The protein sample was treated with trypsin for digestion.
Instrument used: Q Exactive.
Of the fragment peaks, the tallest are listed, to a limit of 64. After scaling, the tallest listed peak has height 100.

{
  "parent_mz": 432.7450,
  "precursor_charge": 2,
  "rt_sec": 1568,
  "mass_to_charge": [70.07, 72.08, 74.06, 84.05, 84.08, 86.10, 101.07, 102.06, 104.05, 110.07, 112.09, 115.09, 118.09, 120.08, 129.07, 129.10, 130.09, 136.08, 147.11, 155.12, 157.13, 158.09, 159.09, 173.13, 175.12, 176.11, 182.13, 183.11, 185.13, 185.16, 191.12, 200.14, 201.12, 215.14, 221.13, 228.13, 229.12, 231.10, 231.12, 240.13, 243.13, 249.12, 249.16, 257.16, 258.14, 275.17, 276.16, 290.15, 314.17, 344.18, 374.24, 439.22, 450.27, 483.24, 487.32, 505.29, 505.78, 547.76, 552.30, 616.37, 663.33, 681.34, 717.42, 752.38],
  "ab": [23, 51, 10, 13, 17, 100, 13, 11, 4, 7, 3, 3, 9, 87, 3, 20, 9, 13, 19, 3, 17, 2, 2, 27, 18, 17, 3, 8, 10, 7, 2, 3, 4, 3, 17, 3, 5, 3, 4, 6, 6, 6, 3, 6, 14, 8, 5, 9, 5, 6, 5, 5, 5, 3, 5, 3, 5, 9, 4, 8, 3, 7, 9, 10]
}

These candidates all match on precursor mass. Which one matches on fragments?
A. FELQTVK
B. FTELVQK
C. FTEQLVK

B, i.e. FTELVQK.

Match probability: 99%
Peaks accounted for: y1 147.11; y2 275.17; y3 374.24; y4 487.32; y5 616.37; y6 717.42; b2 249.12; y1-H2O 129.10; y1-NH3 130.09; y2-H2O 257.16; y2-NH3 258.14; a2 221.13; int(VQ-CO) 200.14; int(EL-CO) 215.14; int(VQ) 228.13; int(TE) 231.10; int(EL) 243.13; int(TEL) 344.18; immonium V 72.08; immonium T 74.06; immonium E-H2O 84.05; immonium K-NH3 84.08; immonium L/I 86.10; immonium Q 101.07; immonium E 102.06; immonium F 120.08
Looks chimeric with: LAELYEK, 2+, precursor 433.24. Ions: b2 185.13; y2 276.16; b3 314.17; y3 439.22; y4 552.30; y5 681.34; y6 752.38